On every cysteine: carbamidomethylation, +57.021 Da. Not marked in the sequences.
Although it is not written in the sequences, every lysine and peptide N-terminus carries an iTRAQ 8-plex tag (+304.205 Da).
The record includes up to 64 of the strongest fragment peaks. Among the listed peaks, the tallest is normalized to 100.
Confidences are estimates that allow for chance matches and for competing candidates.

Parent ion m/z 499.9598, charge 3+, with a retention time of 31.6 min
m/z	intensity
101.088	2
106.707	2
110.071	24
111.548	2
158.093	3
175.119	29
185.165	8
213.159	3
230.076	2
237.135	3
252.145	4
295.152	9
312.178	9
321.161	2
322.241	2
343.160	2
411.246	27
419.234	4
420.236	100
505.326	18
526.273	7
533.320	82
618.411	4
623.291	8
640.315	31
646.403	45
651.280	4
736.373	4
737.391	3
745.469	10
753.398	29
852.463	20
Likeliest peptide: DLIVLNDVHR, probability 99%
Molecular formula: C59[13C]7H112N19[15N]O19 | Calculated monoisotopic mass: 1496.8618 Da | Precursor mass error: -2.8 ppm | Backbone bonds with an ion: 9 of 9 | From protein: Aminopeptidase (G8FZR0) | Protein positions: 420-429 | Organism: Ctenopharyngodon idella | Measured neutral mass: 1496.858 Da | Order not shown by the fragments: none
Identified fragments:
mz,ion
110.071,immonium H
158.093,y1-NH3
175.119,y1
185.165,int(IV-CO)
213.159,int(IV)
230.076,int(ND)
237.135,int(VH)
295.152,y2-NH3
312.178,y2
343.160,int(LND)
411.246,y3
420.236,b1
505.326,a2
526.273,y4
533.320,b2
618.411,a3
623.291,y5-NH3
640.315,y5
646.403,b3
736.373,y6-NH3
745.469,b4
753.398,y6
852.463,y7

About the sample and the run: Peptides were generated by digestion with trypsin. Which instrument? Q Exactive.